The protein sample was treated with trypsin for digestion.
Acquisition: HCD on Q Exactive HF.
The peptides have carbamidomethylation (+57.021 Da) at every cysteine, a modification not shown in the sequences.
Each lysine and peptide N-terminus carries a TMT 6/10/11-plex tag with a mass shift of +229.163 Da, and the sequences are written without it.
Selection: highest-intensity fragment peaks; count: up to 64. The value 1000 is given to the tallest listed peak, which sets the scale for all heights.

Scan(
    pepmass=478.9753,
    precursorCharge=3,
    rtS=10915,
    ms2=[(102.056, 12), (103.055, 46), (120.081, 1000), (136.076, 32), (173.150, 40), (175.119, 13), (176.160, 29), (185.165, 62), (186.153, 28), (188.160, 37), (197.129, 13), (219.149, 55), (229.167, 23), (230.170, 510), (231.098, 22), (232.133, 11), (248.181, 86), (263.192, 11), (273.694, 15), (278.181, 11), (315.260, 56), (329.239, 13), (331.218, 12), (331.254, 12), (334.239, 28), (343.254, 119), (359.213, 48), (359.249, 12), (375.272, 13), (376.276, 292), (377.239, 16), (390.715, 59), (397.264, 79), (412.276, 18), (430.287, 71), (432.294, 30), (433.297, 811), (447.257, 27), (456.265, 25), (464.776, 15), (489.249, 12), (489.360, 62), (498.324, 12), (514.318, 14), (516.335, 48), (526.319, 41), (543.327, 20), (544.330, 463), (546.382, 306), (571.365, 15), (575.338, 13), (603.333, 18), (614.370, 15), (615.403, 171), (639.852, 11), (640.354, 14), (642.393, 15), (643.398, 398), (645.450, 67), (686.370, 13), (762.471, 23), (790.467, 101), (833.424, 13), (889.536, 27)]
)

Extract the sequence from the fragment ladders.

Neutral precursor mass: 1433.904 Da, from m/z 478.9753 at charge 3+.

y ladder, read from the C-terminal end, beginning with water plus a proton (19.018):
y1 376.276: +357.258 = K(+229.16)
y2 433.297: +57.021 = G
y3 546.382: +113.085 = L/I
y4 645.450: +99.068 = V
MH+ exceeds the last y ion by 789.46, corresponding to residues not identified by this step

b ladder, starting at 1.007 for a proton, read from the N-terminus:
b1 343.254: +342.247 = L/I with the terminal +229.16
b2 430.287: +87.033 = S
b3 544.330: +114.043 = N
b4 643.398: +99.068 = V
b5 790.467: +147.069 = F
b6 889.536: +99.069 = V
Subtract the last b ion from the whole peptide (MH+, less water): 527.36 = residues not identified by this step

The matching sequence is LSNVFVIGK, which has a calculated mass of 1433.901 Da. The mass differences alone cannot distinguish L from I.

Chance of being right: 99%
Peak assignments:
376.276 y1
433.297 y2
546.382 y3
273.694 y3++
645.450 y4
343.254 b1
430.287 b2
544.330 b3
643.398 b4
790.467 b5
889.536 b6
359.249 y1-NH3
412.276 b2-H2O
526.319 b3-H2O
315.260 a1
516.335 a3
615.403 a4
762.471 a5
120.081 imm F
230.170 cleaved tag